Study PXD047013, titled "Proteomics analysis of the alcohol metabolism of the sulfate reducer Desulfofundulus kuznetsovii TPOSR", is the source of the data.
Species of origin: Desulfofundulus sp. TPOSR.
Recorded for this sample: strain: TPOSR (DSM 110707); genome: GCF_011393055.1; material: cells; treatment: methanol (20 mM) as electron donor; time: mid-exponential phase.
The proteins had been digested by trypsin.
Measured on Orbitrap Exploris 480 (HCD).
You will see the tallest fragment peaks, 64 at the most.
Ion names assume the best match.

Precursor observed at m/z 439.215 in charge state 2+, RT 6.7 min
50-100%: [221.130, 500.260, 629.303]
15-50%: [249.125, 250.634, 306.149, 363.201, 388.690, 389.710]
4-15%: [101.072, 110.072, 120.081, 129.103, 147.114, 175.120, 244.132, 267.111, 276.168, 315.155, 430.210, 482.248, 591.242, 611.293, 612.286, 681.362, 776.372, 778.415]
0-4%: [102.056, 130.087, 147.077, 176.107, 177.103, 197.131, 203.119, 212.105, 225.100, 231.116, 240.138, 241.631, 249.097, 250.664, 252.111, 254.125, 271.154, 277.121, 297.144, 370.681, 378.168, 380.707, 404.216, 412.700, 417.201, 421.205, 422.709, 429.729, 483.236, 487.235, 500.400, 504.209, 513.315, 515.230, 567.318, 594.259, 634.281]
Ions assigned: 102.056 imm. E, 110.072 imm. H, 120.081 imm. F, 175.120 y1, 221.130 a2, 225.100 internal-HS, 231.116 b2-H2O, 241.631 y4-H2O++, 249.097 internal-EH-H2O, 249.125 b2, 250.634 y4++, 267.111 internal-EH, 276.168 y2, 277.121 internal-FE, 306.149 y5-H2O++, 315.155 y5++, 363.201 y3, 378.168 b3, 388.690 y6++, 430.210 p-H2O++, 482.248 y4-H2O, 483.236 y4-NH3, 487.235 a4, 500.260 y4, 515.230 b4, 611.293 y5-H2O, 629.303 y5, 776.372 y6
Possible peptides:
* TFEHSTR (0.99)
Molecular formula: C37H56N12O13
Theoretical neutral mass: 876.4090 Da
Intensity explained: 79%
Bond coverage: 6 of 6
From protein: 3-deoxy-D-arabinoheptulosonate-7-phosphate synthase (SAMN02745219_00384, A0A1M6BBX5)
Position in protein: 241-247
Measured neutral mass: 876.415 Da
Residues the ladder does not order: none